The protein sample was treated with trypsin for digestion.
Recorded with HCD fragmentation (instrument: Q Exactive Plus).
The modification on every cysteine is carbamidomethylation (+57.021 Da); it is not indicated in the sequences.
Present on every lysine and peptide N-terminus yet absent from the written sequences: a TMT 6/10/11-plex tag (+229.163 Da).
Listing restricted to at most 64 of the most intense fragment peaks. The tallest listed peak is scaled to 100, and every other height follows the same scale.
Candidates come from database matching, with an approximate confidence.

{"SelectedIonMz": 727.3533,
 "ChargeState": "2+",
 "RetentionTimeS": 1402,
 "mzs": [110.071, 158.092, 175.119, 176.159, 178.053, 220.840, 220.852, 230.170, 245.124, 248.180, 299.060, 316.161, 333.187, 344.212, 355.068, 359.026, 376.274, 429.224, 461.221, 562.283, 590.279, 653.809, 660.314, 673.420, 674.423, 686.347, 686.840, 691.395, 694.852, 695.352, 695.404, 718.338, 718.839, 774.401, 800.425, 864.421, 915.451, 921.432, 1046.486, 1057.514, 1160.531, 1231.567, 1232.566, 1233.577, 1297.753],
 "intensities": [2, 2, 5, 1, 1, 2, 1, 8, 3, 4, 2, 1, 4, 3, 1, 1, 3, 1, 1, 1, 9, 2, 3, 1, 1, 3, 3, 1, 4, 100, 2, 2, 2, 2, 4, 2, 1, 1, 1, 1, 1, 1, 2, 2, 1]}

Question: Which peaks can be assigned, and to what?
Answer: 175.119 is y1, 333.187 is y3, 864.421 is y8, 344.212 is b1, 590.279 is b3, 774.401 is b5, 921.432 is b6, 158.092 is y1-NH3, 245.124 is y2-NH3, 316.161 is y3-NH3, 800.425 is y8-CH4SO, 915.451 is y9-CH4SO, 1046.486 is y10-CH4SO, 1057.514 is b8-CH4SO, 562.283 is a3, 695.352 is precursor-CH4SO++, 718.839 is precursor-NH3++, 230.170 is intact tag

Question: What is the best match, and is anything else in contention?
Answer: NMDALM(ox)AEASR
Confidence: very strong